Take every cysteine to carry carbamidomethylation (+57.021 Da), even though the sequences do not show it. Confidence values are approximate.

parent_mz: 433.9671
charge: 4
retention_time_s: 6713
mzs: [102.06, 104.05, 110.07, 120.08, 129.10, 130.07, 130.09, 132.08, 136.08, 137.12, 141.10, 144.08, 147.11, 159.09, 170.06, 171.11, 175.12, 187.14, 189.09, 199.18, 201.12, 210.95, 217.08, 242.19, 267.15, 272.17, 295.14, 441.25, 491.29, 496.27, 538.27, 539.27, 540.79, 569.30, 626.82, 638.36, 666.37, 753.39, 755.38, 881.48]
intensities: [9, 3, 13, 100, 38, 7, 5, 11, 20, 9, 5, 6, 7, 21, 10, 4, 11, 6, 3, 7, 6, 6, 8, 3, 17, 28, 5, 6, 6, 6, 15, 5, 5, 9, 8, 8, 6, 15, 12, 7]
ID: FFWGN(+0.98)AETLKHEPR
Confidence: secure, 99%
Modifications: deamidation on N5; Theoretical neutral mass: 1731.8369 Da; Mass error: +1.4 ppm; Protein match: Nardilysin (NRDC, O43847); Position in protein: 343-356; Organism: Homo sapiens; Precursor neutral mass: 1731.839 Da
Peak labels: y1 175.12, y2 272.17, y4 538.27, y5 666.37, y9^2 540.79, y11^2 626.82, b2 295.14, y8-H2O^2 496.27, a2 267.15, int LK 242.19, E immonium 102.06, H immonium 110.07, F immonium 120.08, W immonium 159.09

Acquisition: Sample origin: Homo sapiens. Recorded for this sample: material: prostate tissue, FFPE radical prostatectomy; extract: whole cell protein extract, FASP digest; method: super-SILAC spike-in, SAX fractionation, Q Exactive. The protein sample was treated with trypsin for digestion. The data were collected using HCD fragmentation.